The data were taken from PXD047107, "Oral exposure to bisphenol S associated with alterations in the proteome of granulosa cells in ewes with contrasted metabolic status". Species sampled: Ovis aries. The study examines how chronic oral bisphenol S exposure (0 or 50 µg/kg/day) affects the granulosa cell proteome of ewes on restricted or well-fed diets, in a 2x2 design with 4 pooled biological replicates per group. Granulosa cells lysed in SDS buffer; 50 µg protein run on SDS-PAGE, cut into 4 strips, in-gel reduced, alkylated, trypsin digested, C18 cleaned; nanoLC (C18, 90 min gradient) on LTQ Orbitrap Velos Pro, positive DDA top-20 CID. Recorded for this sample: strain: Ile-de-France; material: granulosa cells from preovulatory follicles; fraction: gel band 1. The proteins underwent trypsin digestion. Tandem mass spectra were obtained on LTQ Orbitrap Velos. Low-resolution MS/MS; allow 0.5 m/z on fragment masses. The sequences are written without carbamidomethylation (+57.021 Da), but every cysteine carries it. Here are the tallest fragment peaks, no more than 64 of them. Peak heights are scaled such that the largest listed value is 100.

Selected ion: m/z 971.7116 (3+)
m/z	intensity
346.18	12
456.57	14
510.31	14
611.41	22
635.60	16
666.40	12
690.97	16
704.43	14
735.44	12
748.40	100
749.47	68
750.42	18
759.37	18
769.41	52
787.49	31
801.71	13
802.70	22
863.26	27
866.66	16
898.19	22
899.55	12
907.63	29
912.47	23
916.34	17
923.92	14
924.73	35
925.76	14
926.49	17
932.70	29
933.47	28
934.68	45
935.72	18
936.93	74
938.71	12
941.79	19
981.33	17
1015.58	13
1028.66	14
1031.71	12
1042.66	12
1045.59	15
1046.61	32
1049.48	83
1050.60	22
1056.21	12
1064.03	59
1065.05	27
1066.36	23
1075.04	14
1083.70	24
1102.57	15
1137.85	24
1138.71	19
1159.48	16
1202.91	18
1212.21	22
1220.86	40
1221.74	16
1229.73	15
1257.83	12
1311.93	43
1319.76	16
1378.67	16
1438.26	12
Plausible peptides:
1. EVVKSEDGSDCGDADFDWDHTFSTR plus a calcium ion in place of two protons (+37.947 Da), site not determined | 40%
Measured neutral mass: 2912.113 Da
Annotated peaks: y6 = 748.40, y8 = 1049.48, y18^2 = 1064.03, b7-H2O = 769.41, y15^2 = 934.68, y10 = 1311.93, b10 = 1046.61, b7 = 787.49, b19^2 = 1083.70, y5 = 611.41, y8 iso1 = 1050.60, b21^2 = 1202.91, b23^2 = 1319.76, y17^3 = 690.97, y21^2 = 1229.73, y4 = 510.31, b17-H2O^2 = 923.92, b14-H2O^2 = 735.44, y3-NH3 = 346.18